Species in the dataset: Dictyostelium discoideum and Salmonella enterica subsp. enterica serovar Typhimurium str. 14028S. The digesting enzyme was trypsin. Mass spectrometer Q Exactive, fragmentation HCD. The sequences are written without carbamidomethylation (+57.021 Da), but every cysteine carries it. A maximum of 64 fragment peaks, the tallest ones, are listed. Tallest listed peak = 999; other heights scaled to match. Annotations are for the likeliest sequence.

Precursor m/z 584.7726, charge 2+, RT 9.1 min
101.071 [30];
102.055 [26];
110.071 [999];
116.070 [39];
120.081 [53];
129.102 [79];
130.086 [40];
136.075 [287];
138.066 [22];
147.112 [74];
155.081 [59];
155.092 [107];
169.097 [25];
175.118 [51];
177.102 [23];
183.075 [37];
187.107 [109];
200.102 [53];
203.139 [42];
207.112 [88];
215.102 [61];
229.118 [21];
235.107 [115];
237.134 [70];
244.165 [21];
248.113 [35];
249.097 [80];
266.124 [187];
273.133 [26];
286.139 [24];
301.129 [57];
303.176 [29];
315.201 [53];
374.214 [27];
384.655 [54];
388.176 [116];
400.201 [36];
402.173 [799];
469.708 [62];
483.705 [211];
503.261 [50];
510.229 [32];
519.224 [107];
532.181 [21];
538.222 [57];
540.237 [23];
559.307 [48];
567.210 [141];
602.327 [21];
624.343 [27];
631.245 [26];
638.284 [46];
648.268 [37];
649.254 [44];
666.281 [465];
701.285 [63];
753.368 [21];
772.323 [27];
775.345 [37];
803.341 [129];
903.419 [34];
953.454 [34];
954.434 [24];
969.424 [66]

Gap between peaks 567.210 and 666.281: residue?
The interval measures 99.071 and matches valine (V), residue mass 99.068.

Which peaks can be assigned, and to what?
203.14,y2 +AL
503.26,y4 +HY
602.33,y5 +V
903.42,y8 +ADD
266.12,b2 +HQ
567.21,b5 +ADD
666.28,b6 +V
803.34,b7 +H
402.17,b7 2+
483.71,b8 2+ +Y
519.22,b9 2+ +A
248.11,b2-H2O
249.10,b2-NH3
648.27,b6-H2O
649.25,b6-NH3
638.28,a6
775.35,a7
187.11,int(DV-CO)
200.10,int(QA)
207.11,int(YA-CO)
215.10,int(DV)
235.11,int(YA)
237.13,int(VH)
273.13,int(HY-CO)
301.13,int(HY)
101.07,Q immonium
110.07,H immonium
136.08,Y immonium

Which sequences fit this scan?
HQADDVHYAL
Estimated confidence: 99%
Lower-ranked matches: -

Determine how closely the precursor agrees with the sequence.
Calculated m/z 584.7727 implies an error of -0.2 ppm.

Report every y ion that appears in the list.
y2, y4, y5 and y8.

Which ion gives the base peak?
m/z 110.071, ion H immonium, the immonium ion of histidine.

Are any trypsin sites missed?
No.